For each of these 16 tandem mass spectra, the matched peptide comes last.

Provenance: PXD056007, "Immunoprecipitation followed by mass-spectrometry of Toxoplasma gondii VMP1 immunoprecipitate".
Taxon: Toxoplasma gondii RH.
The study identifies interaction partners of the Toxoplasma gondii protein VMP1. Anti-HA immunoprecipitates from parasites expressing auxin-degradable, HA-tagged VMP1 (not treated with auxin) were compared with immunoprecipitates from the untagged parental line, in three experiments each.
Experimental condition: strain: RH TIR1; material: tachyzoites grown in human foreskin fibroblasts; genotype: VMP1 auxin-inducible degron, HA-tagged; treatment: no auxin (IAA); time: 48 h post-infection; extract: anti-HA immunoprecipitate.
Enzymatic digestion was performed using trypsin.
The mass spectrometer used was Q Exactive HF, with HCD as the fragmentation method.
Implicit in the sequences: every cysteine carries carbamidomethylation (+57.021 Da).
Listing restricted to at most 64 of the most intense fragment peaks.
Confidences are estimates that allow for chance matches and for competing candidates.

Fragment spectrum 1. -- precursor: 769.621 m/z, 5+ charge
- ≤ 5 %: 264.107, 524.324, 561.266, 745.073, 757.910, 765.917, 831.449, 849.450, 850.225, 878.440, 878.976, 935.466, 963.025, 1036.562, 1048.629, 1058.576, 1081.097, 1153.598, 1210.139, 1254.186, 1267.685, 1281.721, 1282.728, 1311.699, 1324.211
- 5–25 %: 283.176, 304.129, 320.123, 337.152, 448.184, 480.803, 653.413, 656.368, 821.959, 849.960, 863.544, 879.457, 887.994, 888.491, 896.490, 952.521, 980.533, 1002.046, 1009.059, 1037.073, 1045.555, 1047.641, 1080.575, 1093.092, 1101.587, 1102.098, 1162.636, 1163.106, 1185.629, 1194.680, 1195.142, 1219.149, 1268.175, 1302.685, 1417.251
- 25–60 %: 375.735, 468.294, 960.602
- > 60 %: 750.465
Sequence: DFGQLFNLPGRPGVRPLNQDLEVSFSPLPGKPPVR
Match confidence: very likely
Formula: C176H275N49O48
Monoisotopic mass: 3843.0584 Da
Measured neutral mass: 3843.069 Da
Order not shown by the fragments: D1-G3, F6-L8, P9-V23, S24-F25, G30-K31, P32-R35
Identified fragments: 468.294 = y4, 653.413 = y6, 750.465 = y7, 375.735 = y7²⁺, 863.544 = y8, 960.602 = y9, 480.803 = y9²⁺, 1047.641 = y10, 524.324 = y10²⁺, 1281.721 = y12, 320.123 = b3, 448.184 = b4, 561.266 = b5, 935.466 = b8, 1045.555 = b19-NH3²⁺, 283.176 = internal PGK, 1282.728 = y12 isotope

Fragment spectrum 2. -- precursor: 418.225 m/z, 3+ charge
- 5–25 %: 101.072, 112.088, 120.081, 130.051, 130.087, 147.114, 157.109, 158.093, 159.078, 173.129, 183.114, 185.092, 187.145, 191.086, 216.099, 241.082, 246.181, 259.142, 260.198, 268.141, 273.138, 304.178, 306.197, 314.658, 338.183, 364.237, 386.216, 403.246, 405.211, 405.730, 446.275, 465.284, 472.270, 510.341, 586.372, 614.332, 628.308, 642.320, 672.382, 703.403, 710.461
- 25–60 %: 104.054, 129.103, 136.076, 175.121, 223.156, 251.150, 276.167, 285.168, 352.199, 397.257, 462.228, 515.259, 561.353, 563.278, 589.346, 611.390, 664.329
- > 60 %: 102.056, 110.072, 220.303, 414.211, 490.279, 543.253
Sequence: RFVSVTTGETR
Match confidence: near certain
Formula: C53H89N17O18
Monoisotopic mass: 1251.6571 Da
Measured neutral mass: 1251.653 Da
Order not shown by the fragments: R1-F2
Identified fragments: 175.121 = y1, 276.167 = y2, 405.211 = y3, 462.228 = y4, 563.278 = y5, 664.329 = y6, 304.178 = b2, 403.246 = b3, 490.279 = b4, 589.346 = b5, 157.109 = y1-H2O, 158.093 = y1-NH3, 259.142 = y2-NH3, 273.138 = y5-H2O²⁺, 386.216 = b3-NH3, 472.270 = b4-H2O, 672.382 = b6-H2O, 561.353 = a5, 102.056 = imm. E, 112.088 = imm. R-NH3, 120.081 = imm. F

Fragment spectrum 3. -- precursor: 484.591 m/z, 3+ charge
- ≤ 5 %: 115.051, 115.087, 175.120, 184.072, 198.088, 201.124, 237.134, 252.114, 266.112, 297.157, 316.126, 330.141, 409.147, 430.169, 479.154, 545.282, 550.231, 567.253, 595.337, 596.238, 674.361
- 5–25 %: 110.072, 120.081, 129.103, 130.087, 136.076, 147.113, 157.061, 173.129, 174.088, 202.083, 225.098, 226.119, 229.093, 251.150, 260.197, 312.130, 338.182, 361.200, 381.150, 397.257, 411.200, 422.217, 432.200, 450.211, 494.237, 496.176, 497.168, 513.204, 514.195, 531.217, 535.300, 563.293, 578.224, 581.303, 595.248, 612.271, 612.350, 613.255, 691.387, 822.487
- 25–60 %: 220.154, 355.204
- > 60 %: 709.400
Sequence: NSNNTVIPQSHLK
Match confidence: near certain
Formula: C61H102N20O21
Monoisotopic mass: 1450.7528 Da
Measured neutral mass: 1450.751 Da
Order not shown by the fragments: N1-S2, Q9-S10
Identified fragments: 147.113 = y1, 260.197 = y2, 397.257 = y3, 612.350 = y5, 709.400 = y6, 355.204 = y6²⁺, 822.487 = y7, 202.083 = b2, 316.126 = b3, 430.169 = b4, 531.217 = b5, 129.103 = y1-H2O, 130.087 = y1-NH3, 691.387 = y6-H2O, 184.072 = b2-H2O, 513.204 = b5-H2O, 514.195 = b5-NH3, 612.271 = b6-H2O, 613.255 = b6-NH3, 174.088 = a2, 173.129 = internal TV-CO, 201.124 = internal TV, 225.098 = internal SH, 226.119 = internal PQ, 229.093 = internal NN, 251.150 = internal HL, 312.130 = internal NNT-H2O, 330.141 = internal NNT, 338.182 = internal SHL, 450.211 = internal PQSH, 563.293 = internal PQSHL, 110.072 = imm. H

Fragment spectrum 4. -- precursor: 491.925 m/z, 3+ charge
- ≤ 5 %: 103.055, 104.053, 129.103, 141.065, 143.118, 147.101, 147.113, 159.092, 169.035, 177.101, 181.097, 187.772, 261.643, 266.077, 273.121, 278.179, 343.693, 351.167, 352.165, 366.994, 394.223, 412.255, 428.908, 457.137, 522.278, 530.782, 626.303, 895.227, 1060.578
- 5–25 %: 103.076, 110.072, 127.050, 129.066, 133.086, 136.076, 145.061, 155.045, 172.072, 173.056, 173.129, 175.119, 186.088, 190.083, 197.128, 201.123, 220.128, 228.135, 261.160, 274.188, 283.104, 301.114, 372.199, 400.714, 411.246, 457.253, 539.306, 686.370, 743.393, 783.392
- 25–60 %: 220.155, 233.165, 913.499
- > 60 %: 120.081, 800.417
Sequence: DGQLFLGGFQHVR
Match confidence: near certain
Formula: C67H100N20O18
Monoisotopic mass: 1472.7524 Da
Measured neutral mass: 1472.753 Da
Order not shown by the fragments: D1-G2
Identified fragments: 175.119 = y1, 274.188 = y2, 411.246 = y3, 539.306 = y4, 686.370 = y5, 343.693 = y5²⁺, 743.393 = y6, 372.199 = y6²⁺, 800.417 = y7, 400.714 = y7²⁺, 913.499 = y8, 457.253 = y8²⁺, 1060.578 = y9, 530.782 = y9²⁺, 173.056 = b2, 301.114 = b3, 394.223 = y3-NH3, 522.278 = y4-NH3, 261.643 = y4-NH3²⁺, 783.392 = y7-NH3, 155.045 = b2-H2O, 283.104 = b3-H2O, 145.061 = a2, 273.121 = a3, 186.088 = internal GQ, 228.135 = internal LGG, 233.165 = internal LF-CO, 261.160 = internal LF, 110.072 = imm. H, 120.081 = imm. F

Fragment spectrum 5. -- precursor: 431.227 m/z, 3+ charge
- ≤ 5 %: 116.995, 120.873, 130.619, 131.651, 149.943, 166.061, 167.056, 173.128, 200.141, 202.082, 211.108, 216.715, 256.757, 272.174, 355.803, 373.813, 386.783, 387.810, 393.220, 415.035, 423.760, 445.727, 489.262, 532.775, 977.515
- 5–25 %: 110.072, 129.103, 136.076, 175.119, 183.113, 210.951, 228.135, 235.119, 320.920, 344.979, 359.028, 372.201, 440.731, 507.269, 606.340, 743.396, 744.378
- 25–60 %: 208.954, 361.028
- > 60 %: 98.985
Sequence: LNSPHHVNAFR
Match confidence: near certain
Formula: C57H86N20O15
Monoisotopic mass: 1290.6582 Da
Measured neutral mass: 1290.659 Da
Order not shown by the fragments: L1-N2, N8-F10
Identified fragments: 175.119 = y1, 507.269 = y4, 606.340 = y5, 743.396 = y6, 372.201 = y6²⁺, 440.731 = y7²⁺, 977.515 = y8, 489.262 = y8²⁺, 532.775 = y9²⁺, 228.135 = b2, 211.108 = b2-NH3, 200.141 = a2, 110.072 = imm. H

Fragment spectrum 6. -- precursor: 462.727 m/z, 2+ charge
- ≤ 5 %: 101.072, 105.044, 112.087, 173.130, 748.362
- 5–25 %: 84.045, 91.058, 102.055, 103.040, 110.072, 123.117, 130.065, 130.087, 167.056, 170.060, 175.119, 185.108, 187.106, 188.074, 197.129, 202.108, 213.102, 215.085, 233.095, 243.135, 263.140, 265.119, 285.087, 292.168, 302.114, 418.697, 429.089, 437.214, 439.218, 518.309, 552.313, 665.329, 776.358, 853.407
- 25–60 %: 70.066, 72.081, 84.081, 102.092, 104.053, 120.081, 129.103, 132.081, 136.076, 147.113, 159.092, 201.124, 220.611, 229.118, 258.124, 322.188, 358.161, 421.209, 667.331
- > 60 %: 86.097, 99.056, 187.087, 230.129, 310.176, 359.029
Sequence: AWDLEYK
Match confidence: near certain
Formula: C44H61N9O13
Monoisotopic mass: 923.4389 Da
Measured neutral mass: 923.439 Da
Order not shown by the fragments: D3-L4
Identified fragments: 147.113 = y1, 310.176 = y2, 439.218 = y3, 667.331 = y5, 853.407 = y6, 258.124 = b2, 129.103 = y1-H2O, 130.087 = y1-NH3, 292.168 = y2-H2O, 421.209 = y3-H2O, 418.697 = y6-NH3²⁺, 230.129 = a2, 358.161 = internal DLE, 84.045 = imm. E-H2O, 84.081 = imm. K-NH3, 86.097 = imm. L/I, 102.055 = imm. E, 136.076 = imm. Y, 159.092 = imm. W

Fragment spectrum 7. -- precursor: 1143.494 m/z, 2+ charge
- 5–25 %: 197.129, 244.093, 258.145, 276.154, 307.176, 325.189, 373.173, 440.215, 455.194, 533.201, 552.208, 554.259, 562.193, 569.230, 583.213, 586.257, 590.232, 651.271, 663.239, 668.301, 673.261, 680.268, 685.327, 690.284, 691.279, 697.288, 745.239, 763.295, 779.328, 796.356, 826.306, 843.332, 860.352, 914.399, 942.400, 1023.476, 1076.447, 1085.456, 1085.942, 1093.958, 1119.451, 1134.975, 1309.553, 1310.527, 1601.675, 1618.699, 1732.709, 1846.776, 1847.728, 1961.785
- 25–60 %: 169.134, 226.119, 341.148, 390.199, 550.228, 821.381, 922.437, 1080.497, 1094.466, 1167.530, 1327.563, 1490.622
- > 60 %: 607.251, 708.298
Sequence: VPQDNNQYCSGTTLTGCNEK
Match confidence: near certain
Formula: C91H144N28O37S2
Monoisotopic mass: 2284.9689 Da
Measured neutral mass: 2284.973 Da
Order not shown by the fragments: E19-K20
Identified fragments: 276.154 = y2, 390.199 = y3, 550.228 = y4, 607.251 = y5, 708.298 = y6, 821.381 = y7, 922.437 = y8, 1023.476 = y9, 1080.497 = y10, 1167.530 = y11, 1327.563 = y12, 1490.622 = y13, 1618.699 = y14, 1732.709 = y15, 1846.776 = y16, 1961.785 = y17, 1093.958 = y19²⁺, 197.129 = b2, 325.189 = b3, 440.215 = b4, 554.259 = b5, 668.301 = b6, 796.356 = b7, 1119.451 = b9, 258.145 = y2-H2O, 373.173 = y3-NH3, 533.201 = y4-NH3, 590.232 = y5-NH3, 690.284 = y6-H2O, 691.279 = y6-NH3, 1309.553 = y12-H2O, 1310.527 = y12-NH3, 1601.675 = y14-NH3, 1085.456 = y19-NH3²⁺, 307.176 = b3-H2O, 651.271 = b6-NH3, 779.328 = b7-NH3, 942.400 = b8-NH3, 169.134 = a2, 1134.975 = prec-NH3²⁺, 226.119 = internal PQ, 244.093 = internal QD, 341.148 = internal PQD, 569.230 = internal PQDNN, 697.288 = internal PQDNNQ, 1094.466 = y19²⁺ isotope

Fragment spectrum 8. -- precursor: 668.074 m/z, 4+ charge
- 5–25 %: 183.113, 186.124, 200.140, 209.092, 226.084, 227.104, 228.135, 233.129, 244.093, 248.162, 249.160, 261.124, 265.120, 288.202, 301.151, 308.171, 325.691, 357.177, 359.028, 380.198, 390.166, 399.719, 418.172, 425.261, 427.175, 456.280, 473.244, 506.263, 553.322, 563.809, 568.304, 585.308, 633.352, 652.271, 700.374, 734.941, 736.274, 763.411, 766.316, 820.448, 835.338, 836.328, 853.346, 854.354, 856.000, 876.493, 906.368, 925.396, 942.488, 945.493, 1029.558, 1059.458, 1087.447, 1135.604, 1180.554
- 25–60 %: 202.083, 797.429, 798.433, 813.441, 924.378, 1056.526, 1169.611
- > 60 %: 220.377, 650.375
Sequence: AVHNDDNSAYLSNVLNEYPGAHIR
Match confidence: near certain
Formula: C115H173N35O39
Monoisotopic mass: 2668.2630 Da
Measured neutral mass: 2668.267 Da
Order not shown by the fragments: A1-H3, N4-D6, L11-V14, G20-A21, I23-R24
Identified fragments: 288.202 = y2, 425.261 = y3, 553.322 = y5, 650.375 = y6, 325.691 = y6²⁺, 813.441 = y7, 942.488 = y8, 1056.526 = y9, 1169.611 = y10, 585.308 = y10²⁺, 308.171 = b3, 652.271 = b6, 766.316 = b7, 853.346 = b8, 427.175 = b8²⁺, 924.378 = b9, 1087.447 = b10, 633.352 = y6-NH3, 835.338 = b8-H2O, 418.172 = b8-H2O²⁺, 906.368 = b9-H2O, 1059.458 = a10, 200.140 = internal LN-CO, 202.083 = internal NS, 226.084 = internal NE-H2O, 228.135 = internal LN, 233.129 = internal YP-CO, 244.093 = internal NE, 261.124 = internal YP, 301.151 = internal SNV, 357.177 = internal LNE, 390.166 = internal EYP, 854.354 = b8 isotope

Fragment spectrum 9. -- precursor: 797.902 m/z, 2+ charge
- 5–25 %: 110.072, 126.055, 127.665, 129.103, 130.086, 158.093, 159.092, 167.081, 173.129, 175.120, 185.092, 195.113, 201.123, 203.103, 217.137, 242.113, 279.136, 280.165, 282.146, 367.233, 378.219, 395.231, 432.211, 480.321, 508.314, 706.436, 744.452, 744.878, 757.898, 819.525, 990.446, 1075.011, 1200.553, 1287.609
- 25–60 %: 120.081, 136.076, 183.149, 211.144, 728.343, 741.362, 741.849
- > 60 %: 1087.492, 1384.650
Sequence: LPPSLPFDATSMYR
Match confidence: near certain
Formula: C73H111N17O21S
Monoisotopic mass: 1593.7861 Da
Measured neutral mass: 1593.789 Da
Order not shown by the fragments: F7-D8, A9-Y13
Identified fragments: 175.120 = y1, 728.343 = y6, 990.446 = y8, 1087.492 = y9, 1287.609 = y11, 1384.650 = y12, 741.362 = y13²⁺, 211.144 = b2, 395.231 = b4, 508.314 = b5, 158.093 = y1-NH3, 183.149 = a2, 367.233 = a4, 480.321 = a5, 167.081 = internal PS-H2O, 173.129 = internal SL-CO, 185.092 = internal PS, 195.113 = internal PP, 201.123 = internal SL, 282.146 = internal PPS, 120.081 = imm. F, 136.076 = imm. Y

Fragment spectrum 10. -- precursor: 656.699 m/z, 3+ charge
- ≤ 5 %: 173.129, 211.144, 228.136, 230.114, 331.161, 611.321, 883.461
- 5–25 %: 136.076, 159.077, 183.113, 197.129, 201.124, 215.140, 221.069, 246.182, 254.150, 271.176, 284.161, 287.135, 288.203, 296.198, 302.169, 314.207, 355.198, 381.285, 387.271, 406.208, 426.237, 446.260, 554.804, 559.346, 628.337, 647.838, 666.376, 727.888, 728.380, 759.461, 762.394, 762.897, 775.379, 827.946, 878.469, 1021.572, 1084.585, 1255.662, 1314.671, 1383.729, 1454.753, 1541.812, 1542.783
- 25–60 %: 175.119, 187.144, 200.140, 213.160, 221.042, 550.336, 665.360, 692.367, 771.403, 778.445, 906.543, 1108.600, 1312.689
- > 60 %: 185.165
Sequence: VLTLSAAGFSDKLDYVLR
Match confidence: near certain
Formula: C90H146N22O27
Monoisotopic mass: 1967.0728 Da
Measured neutral mass: 1967.075 Da
Order not shown by the fragments: V1-L2
Identified fragments: 175.119 = y1, 288.203 = y2, 387.271 = y3, 550.336 = y4, 665.360 = y5, 778.445 = y6, 906.543 = y7, 1021.572 = y8, 1108.600 = y9, 554.804 = y9²⁺, 1255.662 = y10, 628.337 = y10²⁺, 1312.689 = y11, 1383.729 = y12, 692.367 = y12²⁺, 1454.753 = y13, 727.888 = y13²⁺, 1541.812 = y14, 771.403 = y14²⁺, 827.946 = y15²⁺, 878.469 = y16²⁺, 213.160 = b2, 314.207 = b3, 271.176 = y2-NH3, 647.838 = y11-H2O²⁺, 762.394 = y14-H2O²⁺, 762.897 = y14-NH3²⁺, 296.198 = b3-H2O, 185.165 = a2, 159.077 = internal SA, 173.129 = internal LS-CO, 183.113 = internal LS-H2O, 187.144 = internal LT-CO, 197.129 = internal LT-H2O, 201.124 = internal LS, 215.140 = internal LT, 230.114 = internal SAA, 284.161 = internal TLS-H2O, 287.135 = internal SAAG, 302.169 = internal TLS, 331.161 = internal SDK, 136.076 = imm. Y

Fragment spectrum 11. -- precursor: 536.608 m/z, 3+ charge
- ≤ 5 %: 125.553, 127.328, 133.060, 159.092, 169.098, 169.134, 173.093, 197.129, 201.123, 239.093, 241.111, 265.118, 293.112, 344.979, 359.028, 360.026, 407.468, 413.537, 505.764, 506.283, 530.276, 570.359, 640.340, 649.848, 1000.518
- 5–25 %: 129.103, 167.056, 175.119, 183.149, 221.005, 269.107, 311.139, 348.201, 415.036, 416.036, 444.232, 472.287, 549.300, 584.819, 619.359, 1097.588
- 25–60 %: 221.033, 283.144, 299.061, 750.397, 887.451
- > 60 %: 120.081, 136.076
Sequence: FYEAPIHMFPVTR
Match confidence: near certain
Formula: C77H110N18O18S
Monoisotopic mass: 1606.7966 Da
Measured neutral mass: 1606.802 Da
Order not shown by the fragments: F1-Y2, P5-I6, P10-T12
Identified fragments: 175.119 = y1, 472.287 = y4, 619.359 = y5, 750.397 = y6, 887.451 = y7, 444.232 = y7²⁺, 1097.588 = y9, 549.300 = y9²⁺, 584.819 = y10²⁺, 311.139 = b2, 640.340 = y11-H2O²⁺, 283.144 = a2, 169.098 = internal AP, 169.134 = internal PV-CO, 197.129 = internal PV, 201.123 = internal VT, 241.111 = internal HM-CO, 265.118 = internal YE-CO, 269.107 = internal HM, 293.112 = internal YE, 348.201 = internal PIH, 120.081 = imm. F, 136.076 = imm. Y

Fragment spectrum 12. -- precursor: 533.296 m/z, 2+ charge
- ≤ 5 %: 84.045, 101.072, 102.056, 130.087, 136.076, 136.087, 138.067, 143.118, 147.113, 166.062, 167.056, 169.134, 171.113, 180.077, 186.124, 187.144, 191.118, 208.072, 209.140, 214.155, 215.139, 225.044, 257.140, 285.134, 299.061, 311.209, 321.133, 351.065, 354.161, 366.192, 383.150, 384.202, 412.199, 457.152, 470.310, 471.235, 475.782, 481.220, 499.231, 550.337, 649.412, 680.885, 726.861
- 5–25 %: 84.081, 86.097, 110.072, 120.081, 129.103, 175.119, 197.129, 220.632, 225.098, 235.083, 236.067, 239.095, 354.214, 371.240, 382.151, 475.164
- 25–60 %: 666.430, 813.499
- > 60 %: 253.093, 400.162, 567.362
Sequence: DHFVPVPVR
Match confidence: near certain
Formula: C50H76N14O12
Monoisotopic mass: 1064.5767 Da
Measured neutral mass: 1064.577 Da
Order not shown by the fragments: P7-V8
Identified fragments: 175.119 = y1, 371.240 = y3, 470.310 = y4, 567.362 = y5, 666.430 = y6, 813.499 = y7, 475.782 = y8²⁺, 253.093 = b2, 400.162 = b3, 499.231 = b4, 354.214 = y3-NH3, 550.337 = y5-NH3, 235.083 = b2-H2O, 382.151 = b3-H2O, 481.220 = b4-H2O, 225.098 = a2, 471.235 = a4, 169.134 = internal VP-CO, 197.129 = internal VP, 257.140 = internal HF-CO, 285.134 = internal HF, 384.202 = internal HFV, 110.072 = imm. H, 120.081 = imm. F

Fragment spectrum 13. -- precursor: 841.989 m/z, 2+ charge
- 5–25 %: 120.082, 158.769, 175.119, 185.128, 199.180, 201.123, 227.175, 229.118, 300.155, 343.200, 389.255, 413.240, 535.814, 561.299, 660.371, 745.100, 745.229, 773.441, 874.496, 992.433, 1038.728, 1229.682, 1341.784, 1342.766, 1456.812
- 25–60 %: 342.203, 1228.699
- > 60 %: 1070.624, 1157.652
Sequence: LLDLASPVTIVGDLTR
Match confidence: near certain
Formula: C75H131N19O24
Monoisotopic mass: 1681.9614 Da
Measured neutral mass: 1681.963 Da
Order not shown by the fragments: P7-V8, G12-D13, L14-T15
Identified fragments: 175.119 = y1, 389.255 = y3, 561.299 = y5, 660.371 = y6, 773.441 = y7, 874.496 = y8, 1070.624 = y10, 535.814 = y10²⁺, 1157.652 = y11, 1228.699 = y12, 1341.784 = y13, 1456.812 = y14, 227.175 = b2, 342.203 = b3, 199.180 = a2, 185.128 = internal LA, 201.123 = internal VT, 229.118 = internal LD, 300.155 = internal DLA, 413.240 = internal LDLA

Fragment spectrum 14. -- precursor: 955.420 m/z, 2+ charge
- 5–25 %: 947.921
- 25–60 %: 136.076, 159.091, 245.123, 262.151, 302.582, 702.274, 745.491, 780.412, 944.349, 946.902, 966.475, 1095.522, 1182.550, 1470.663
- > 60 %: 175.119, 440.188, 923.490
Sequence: (-17.03)-QRGDCQSEWSNAFVSR
Match confidence: very likely
Formula: C79H116N26O28S
Monoisotopic mass: 1908.8173 Da
Measured neutral mass: 1908.825 Da
Order not shown by the fragments: Q1-D4, C5-Q6, W9-V14
Identified fragments: 175.119 = y1, 262.151 = y2, 966.475 = y8, 1095.522 = y9, 1182.550 = y10, 440.188 = b4, 944.349 = b8, 245.123 = y2-NH3, 946.902 = prec-NH3²⁺, 159.091 = imm. W

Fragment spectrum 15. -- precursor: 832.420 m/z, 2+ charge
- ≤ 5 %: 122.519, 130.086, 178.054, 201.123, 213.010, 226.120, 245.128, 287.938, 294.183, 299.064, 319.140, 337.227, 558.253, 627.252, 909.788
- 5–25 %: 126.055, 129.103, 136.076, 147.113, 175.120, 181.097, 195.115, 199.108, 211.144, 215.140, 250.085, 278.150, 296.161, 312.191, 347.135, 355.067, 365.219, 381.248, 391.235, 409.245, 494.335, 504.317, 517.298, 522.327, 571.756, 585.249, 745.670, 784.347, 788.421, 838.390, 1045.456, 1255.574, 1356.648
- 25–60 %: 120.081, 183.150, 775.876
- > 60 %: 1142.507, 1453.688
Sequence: LPPTLPFNAQSCYR
Match confidence: near certain
Formula: C75H114N20O21S
Monoisotopic mass: 1662.8188 Da
Measured neutral mass: 1662.825 Da
Order not shown by the fragments: F7-N8, A9-Q10, S11-Y13
Identified fragments: 175.120 = y1, 585.249 = y4, 784.347 = y6, 1045.456 = y8, 1142.507 = y9, 571.756 = y9²⁺, 1255.574 = y10, 1356.648 = y11, 1453.688 = y12, 775.876 = y13²⁺, 211.144 = b2, 409.245 = b4, 522.327 = b5, 391.235 = b4-H2O, 504.317 = b5-H2O, 183.150 = a2, 381.248 = a4, 494.335 = a5, 181.097 = internal PT-H2O, 195.115 = internal PP, 199.108 = internal PT, 215.140 = internal TL, 245.128 = internal PF, 278.150 = internal PPT-H2O, 294.183 = internal PTL-H2O, 296.161 = internal PPT, 312.191 = internal PTL, 120.081 = imm. F, 136.076 = imm. Y

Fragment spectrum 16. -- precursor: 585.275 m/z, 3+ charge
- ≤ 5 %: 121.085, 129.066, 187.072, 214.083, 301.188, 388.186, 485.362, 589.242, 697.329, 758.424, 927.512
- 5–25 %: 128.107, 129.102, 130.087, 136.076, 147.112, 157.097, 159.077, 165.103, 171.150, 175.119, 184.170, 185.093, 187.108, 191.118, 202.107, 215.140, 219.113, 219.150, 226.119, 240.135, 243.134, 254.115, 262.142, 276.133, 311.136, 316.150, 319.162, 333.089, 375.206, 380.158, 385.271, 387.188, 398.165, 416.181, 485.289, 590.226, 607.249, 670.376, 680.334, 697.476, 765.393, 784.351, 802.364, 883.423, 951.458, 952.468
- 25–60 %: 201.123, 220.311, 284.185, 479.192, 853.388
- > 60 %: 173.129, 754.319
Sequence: TVDAPSSGSVVFQCGDK
Match confidence: near certain
Formula: C73H116N20O28S
Monoisotopic mass: 1752.7989 Da
Measured neutral mass: 1752.803 Da
Order not shown by the fragments: T1-V2, P5-S9
Identified fragments: 147.112 = y1, 262.142 = y2, 319.162 = y3, 479.192 = y4, 607.249 = y5, 754.319 = y6, 853.388 = y7, 952.468 = y8, 201.123 = b2, 316.150 = b3, 387.188 = b4, 802.364 = b9, 129.102 = y1-H2O, 130.087 = y1-NH3, 589.242 = y5-H2O, 590.226 = y5-NH3, 784.351 = b9-H2O, 883.423 = b10-H2O, 173.129 = a2, 157.097 = internal PS-CO, 159.077 = internal DA-CO, 185.093 = internal PS, 187.072 = internal DA, 187.108 = internal SV, 276.133 = internal FQ, 333.089 = internal CGD, 375.206 = internal VFQ, 416.181 = internal PSSGS